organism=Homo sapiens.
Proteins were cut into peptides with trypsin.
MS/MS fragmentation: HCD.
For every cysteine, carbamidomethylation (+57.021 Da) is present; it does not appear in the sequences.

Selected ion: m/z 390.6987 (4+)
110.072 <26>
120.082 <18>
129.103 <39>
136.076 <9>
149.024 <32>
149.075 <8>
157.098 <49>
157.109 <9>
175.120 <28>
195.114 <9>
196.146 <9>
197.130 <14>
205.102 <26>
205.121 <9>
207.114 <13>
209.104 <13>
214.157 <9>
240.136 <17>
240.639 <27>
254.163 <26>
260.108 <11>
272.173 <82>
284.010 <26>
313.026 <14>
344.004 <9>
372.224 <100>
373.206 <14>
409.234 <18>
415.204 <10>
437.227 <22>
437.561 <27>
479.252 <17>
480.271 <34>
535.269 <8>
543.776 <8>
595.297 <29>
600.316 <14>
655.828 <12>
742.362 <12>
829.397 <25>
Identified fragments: 175.120 [y1], 272.173 [y2], 409.234 [y3], 205.121 [y3++], 480.271 [y4], 240.639 [y4++], 595.297 [y5], 742.362 [y6], 829.397 [y7], 415.204 [y7++], 479.252 [y8++], 543.776 [y9++], 600.316 [y10++], 157.109 [y1-H2O], 254.163 [y2-H2O], 655.828 [y11-NH3++], 205.102 [a2], 209.104 [internal AH], 260.108 [internal MQ], 110.072 [imm. H], 120.082 [imm. F]
Leading candidate: TMQIEKSFDAHPR (secure)
PTMs: none; Matched intensity: 52%; Source protein: C-Jun-amino-terminal kinase-interacting protein 3 (MAPK8IP3, Q9UPT6); Residues: 1074-1086; Protein's organism: Homo sapiens; Measured neutral mass: 1558.766 Da; Order not fixed by the main ion series: T1-Q3